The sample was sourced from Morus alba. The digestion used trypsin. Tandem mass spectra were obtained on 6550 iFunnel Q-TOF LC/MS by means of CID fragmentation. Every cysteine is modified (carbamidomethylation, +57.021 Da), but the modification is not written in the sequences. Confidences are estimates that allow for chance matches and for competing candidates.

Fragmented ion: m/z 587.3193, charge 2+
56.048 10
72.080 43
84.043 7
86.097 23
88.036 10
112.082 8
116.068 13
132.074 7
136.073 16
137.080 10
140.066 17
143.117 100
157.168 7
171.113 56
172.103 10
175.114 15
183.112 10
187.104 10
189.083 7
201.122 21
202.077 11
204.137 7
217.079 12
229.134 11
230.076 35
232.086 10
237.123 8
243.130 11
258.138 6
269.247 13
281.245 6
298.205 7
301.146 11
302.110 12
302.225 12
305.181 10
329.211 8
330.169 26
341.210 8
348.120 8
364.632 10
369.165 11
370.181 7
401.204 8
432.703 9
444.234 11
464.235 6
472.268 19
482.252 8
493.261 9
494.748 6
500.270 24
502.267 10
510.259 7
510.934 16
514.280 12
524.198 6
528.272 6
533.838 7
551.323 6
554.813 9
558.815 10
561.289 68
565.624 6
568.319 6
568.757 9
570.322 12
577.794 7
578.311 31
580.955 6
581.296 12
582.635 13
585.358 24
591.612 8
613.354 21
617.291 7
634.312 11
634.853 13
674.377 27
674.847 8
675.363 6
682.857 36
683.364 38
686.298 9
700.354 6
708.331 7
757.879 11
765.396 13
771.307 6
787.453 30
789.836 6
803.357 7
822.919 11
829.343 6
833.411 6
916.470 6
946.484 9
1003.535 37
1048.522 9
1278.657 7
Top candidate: AVSELIPSTEK
Certainty: probable, 95%
Elemental formula: C51H88N12O19; Share of listed intensity explained: 36%; Backbone bonds with an ion: 5 of 10; Order not shown by the fragments: A1-V2, S3-E4, S8-K11
What each peak is: Imm-V at 72.080; Imm-L/I at 86.097; a2 at 143.117; b2 at 171.113; y4 at 464.235; y9-H2O(2+) at 493.261; b5 at 500.270; y9(2+) at 502.267; y5 at 561.289; precursor-H2O(2+) at 578.311; a6 at 585.358; b6 at 613.354; y6 at 674.377; y7 at 787.453; y9 at 1003.535